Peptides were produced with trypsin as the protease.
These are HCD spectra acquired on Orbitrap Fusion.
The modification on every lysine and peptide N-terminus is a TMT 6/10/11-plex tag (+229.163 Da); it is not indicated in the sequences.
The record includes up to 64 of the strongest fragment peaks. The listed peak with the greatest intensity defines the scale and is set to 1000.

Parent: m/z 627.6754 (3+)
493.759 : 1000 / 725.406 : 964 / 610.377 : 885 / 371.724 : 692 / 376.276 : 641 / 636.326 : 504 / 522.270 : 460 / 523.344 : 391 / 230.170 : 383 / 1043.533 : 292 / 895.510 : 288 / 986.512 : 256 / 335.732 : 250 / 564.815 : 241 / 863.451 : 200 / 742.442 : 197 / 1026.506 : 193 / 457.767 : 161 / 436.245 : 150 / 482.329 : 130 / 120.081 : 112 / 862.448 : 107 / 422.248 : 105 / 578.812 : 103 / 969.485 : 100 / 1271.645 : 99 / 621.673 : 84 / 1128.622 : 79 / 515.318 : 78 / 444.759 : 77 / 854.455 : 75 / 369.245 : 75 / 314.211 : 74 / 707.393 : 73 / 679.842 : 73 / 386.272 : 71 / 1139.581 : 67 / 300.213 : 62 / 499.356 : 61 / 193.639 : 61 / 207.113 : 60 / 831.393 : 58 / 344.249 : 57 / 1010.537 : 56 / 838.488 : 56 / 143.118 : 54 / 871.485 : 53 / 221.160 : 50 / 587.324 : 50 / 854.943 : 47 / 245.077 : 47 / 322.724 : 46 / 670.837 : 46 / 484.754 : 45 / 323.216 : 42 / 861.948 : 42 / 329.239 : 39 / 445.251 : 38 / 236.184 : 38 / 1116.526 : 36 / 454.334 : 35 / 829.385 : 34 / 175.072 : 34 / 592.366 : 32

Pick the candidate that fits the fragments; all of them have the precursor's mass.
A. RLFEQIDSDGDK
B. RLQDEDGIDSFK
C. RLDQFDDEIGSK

RLQDEDGIDSFK, choice B.

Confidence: very high, 99%
Annotated peaks: y1+ 376.28; y2+ 523.34; y3+ 610.38; y4+ 725.41; y5+ 838.49; y6+ 895.51; y7+ 1010.54; y8+ 1139.58; b1+ 386.27; b1++ 193.64; b2+ 499.36; b3++ 314.21; b4+ 742.44; b4++ 371.72; b5+ 871.49; b5++ 436.25; b6+ 986.51; b6++ 493.76; b7+ 1043.53; b7++ 522.27; b8++ 578.81; b9+ 1271.65; b9++ 636.33; b10++ 679.84; y3-H2O+ 592.37; y4-H2O+ 707.39; b2-NH3+ 482.33; b5-NH3+ 854.46; b6-NH3+ 969.49; b6-H2O++ 484.75; b7-NH3+ 1026.51; b10-H2O++ 670.84; p-H2O+++ 621.67; internal DE 245.08; imm F 120.08; whole tag 230.17